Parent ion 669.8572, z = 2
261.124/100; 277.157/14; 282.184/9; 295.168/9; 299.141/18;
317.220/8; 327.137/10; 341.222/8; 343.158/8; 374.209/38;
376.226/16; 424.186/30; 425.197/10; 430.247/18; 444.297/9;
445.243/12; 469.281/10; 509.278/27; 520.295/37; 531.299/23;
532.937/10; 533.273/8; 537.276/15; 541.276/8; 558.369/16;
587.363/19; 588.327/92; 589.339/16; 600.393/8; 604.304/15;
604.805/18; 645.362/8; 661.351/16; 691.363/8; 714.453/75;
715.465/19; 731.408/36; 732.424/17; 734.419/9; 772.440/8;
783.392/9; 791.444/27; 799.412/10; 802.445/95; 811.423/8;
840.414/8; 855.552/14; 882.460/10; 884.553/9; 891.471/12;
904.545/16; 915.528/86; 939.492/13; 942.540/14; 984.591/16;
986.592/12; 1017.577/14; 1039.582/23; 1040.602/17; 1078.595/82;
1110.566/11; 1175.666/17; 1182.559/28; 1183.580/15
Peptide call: YPYLATVTWPK
Match confidence: near certain, 99%
Modified residues: none; Error: -1.6 ppm; Intensity explained: 50%; Bond coverage: 7 of 10; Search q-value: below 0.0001; Source protein: Peptidase, S9B (Dipeptidyl peptidase IV) subfamily (MXAN_6038, Q1CZK0); Location: 292-302; Taxon: Myxococcus xanthus; Observed mass: 1337.700 Da
Fragment assignments:
  261.12 b2
  277.16 internal YL
  374.21 internal PYL
  424.19 b3
  430.25 y3
  445.24 internal PYLA
  509.28 a4
  531.30 y4
  537.28 b4
  588.33 y10 2+
  645.36 internal PYLATV
  661.35 precursor-NH3 2+
  731.41 y6
  802.45 y7
  891.47 b8-H2O
  915.53 y8
  1078.60 y9

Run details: Biological source: Myxococcus xanthus DK 1622. Recorded for this sample: strain: DK1622 background; material: cells. Peptides were produced with trypsin as the protease. Instrument: Orbitrap Exploris 480 (fragmentation by HCD).